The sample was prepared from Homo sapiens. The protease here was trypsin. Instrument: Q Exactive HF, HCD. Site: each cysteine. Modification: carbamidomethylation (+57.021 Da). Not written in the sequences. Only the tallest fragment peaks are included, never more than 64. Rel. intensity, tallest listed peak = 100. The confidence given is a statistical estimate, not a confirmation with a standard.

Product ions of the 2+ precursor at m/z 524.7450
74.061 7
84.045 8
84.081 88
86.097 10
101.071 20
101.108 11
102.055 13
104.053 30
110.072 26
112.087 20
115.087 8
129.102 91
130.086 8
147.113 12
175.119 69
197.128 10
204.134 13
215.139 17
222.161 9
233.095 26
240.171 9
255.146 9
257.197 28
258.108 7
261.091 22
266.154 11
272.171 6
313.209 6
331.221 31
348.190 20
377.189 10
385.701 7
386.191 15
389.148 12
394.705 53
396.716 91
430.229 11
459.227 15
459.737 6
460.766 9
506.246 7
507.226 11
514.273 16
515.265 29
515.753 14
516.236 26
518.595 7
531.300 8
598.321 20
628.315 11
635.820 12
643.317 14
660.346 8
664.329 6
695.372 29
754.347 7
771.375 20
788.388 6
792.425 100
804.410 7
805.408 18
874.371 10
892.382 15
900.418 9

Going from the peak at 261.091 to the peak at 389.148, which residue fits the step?
Taking the difference yields 128.057, in agreement with glutamine (Q), residue mass 128.059.

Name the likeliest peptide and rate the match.
MEQEAERR [99%]

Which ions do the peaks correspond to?
175.119 (y1), 331.221 (y2), 531.300 (y4), 266.154 (y4++), 660.346 (y5), 394.705 (y6++), 459.227 (y7++), 261.091 (b2), 389.148 (b3), 874.371 (b7), 313.209 (y2-H2O), 514.273 (y4-NH3), 643.317 (y5-NH3), 771.375 (y6-NH3), 385.701 (y6-H2O++), 386.191 (y6-NH3++), 900.418 (y7-NH3), 233.095 (a2), 516.236 (p-NH3++), 84.045 (imm E-H2O), 101.071 (imm Q), 102.055 (imm E), 104.053 (imm M), 112.087 (imm R-NH3)

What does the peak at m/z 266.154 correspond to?
m/z 266.154 is y4++: the last 4 residues (AERR), charge 2+.

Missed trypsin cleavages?
1, on the C-terminal side of R7.

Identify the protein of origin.
RNA-binding protein 25 (RBM25, P49756), residues 565 to 572.

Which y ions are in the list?
y1, y2, y4, y5, y6 and y7.